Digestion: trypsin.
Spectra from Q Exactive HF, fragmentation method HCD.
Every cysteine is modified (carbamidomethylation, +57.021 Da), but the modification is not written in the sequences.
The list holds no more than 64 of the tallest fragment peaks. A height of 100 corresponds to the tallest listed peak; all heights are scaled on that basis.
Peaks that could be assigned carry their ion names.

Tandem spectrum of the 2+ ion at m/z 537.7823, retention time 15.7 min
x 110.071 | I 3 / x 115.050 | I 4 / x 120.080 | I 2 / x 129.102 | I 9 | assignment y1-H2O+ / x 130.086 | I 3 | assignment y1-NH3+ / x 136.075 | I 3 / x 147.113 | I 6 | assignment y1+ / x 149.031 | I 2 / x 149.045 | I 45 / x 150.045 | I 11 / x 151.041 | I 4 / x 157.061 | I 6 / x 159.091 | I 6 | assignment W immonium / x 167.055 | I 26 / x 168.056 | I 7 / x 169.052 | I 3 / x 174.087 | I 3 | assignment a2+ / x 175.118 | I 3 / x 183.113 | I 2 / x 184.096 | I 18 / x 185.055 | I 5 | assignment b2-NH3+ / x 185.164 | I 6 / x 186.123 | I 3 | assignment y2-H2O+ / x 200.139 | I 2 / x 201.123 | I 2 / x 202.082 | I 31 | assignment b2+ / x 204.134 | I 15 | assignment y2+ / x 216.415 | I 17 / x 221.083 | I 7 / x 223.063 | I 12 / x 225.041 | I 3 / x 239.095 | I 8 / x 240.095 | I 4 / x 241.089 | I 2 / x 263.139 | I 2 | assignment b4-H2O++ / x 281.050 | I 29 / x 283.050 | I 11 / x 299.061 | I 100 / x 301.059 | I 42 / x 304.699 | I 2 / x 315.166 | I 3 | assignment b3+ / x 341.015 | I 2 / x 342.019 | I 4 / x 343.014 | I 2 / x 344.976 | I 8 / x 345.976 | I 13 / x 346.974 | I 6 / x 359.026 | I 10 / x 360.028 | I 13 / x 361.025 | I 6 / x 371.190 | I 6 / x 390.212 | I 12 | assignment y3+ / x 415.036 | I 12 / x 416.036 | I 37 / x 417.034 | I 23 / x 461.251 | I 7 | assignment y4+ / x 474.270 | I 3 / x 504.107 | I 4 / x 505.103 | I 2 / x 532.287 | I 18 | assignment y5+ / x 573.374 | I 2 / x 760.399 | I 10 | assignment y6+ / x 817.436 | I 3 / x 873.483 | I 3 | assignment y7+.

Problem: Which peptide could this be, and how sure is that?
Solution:
  SNIK[+100.0160]AAWGK (near certain)

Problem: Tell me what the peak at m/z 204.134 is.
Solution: m/z 204.134 is labelled y2+, which refers to the last 2 residues (GK), charge 1+.

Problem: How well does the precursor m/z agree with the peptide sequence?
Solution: A theoretical m/z of 537.7826 puts the error at -0.5 ppm.

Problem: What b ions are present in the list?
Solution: b2 and b3.

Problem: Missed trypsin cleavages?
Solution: No site was missed.